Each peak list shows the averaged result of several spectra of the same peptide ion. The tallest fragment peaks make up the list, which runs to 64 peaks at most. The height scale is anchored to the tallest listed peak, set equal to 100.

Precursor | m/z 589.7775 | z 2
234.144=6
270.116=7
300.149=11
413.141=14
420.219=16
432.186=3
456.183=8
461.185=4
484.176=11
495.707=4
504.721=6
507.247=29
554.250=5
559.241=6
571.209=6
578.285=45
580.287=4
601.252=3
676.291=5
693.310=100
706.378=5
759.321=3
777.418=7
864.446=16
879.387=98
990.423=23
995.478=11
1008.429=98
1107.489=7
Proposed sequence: AVEWDASWSK
Confidence in the match: confident, 99%
Competing matches: none found
Modifications: none
Calculated mass: 1177.5404 Da
Identified fragments:
- y2, 234.144
- y3, 420.219
- y4, 507.247
- y5, 578.285
- y6, 693.310
- y7, 879.387
- y8, 1008.429
- y8^2+, 504.721
- y9, 1107.489
- y9^2+, 554.250
- b3, 300.149
- b5, 601.252
- b7, 759.321
- y6-NH3, 676.291
- y8-H2O, 990.423
- y8-H2O^2+, 495.707
- int. ASWS, 432.186

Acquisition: The biological material was derived from Zea mays. Fragmentation: CID.